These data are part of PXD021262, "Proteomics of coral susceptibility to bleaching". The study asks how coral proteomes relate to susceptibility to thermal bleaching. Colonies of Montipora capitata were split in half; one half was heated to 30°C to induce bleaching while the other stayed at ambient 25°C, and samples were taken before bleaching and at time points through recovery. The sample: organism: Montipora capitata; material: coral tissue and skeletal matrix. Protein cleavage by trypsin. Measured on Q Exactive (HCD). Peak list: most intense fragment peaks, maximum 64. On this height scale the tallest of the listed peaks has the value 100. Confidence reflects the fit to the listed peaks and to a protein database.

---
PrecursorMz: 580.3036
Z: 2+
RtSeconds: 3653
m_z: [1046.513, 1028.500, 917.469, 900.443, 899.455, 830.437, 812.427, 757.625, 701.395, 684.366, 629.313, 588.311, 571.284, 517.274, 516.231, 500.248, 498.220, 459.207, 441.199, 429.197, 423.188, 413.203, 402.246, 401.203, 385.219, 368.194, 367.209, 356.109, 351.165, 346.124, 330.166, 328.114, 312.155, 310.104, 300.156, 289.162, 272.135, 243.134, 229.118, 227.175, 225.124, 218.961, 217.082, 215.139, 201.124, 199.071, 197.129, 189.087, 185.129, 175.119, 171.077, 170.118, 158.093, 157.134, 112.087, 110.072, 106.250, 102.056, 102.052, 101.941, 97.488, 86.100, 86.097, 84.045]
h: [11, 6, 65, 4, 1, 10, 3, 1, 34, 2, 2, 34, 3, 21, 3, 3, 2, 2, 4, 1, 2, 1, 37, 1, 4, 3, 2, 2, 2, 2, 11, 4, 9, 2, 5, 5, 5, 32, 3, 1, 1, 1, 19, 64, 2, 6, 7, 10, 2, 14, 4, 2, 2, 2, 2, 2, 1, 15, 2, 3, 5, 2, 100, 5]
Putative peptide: LESELADLNR
Estimated confidence: 0.99
Elemental formula: C48H82N14O19 | Mass error: +3.9 ppm | Cleavages seen: 9 of 9 | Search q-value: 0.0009 | Observed mass: 1158.593 Da
Labelled peaks:
84.045  imm E-H2O
86.097  imm L/I
102.056  imm E
112.087  imm R-NH3
157.134  LA-CO internal
158.093  y(1)-NH3+
175.119  y(1)+
185.129  LA internal
189.087  ES-CO internal
199.071  ES-H2O internal
201.124  DL-CO internal
215.139  a(2)+
217.082  ES internal
225.124  b(2)-H2O+
229.118  DL internal
243.134  b(2)+
272.135  y(2)-NH3+
289.162  y(2)+
300.156  LAD internal
312.155  b(3)-H2O+
328.114  ESE-H2O internal
330.166  b(3)+
346.124  ESE internal
385.219  y(3)-NH3+
401.203  SELA internal
402.246  y(3)+
429.197  ELAD internal
441.199  b(4)-H2O+
459.207  b(4)+
500.248  y(4)-NH3+
517.274  y(4)+
571.284  y(5)-NH3+
588.311  y(5)+
684.366  y(6)-NH3+
701.395  y(6)+
812.427  y(7)-H2O+
830.437  y(7)+
899.455  y(8)-H2O+
900.443  y(8)-NH3+
917.469  y(8)+
1028.500  y(9)-H2O+
1046.513  y(9)+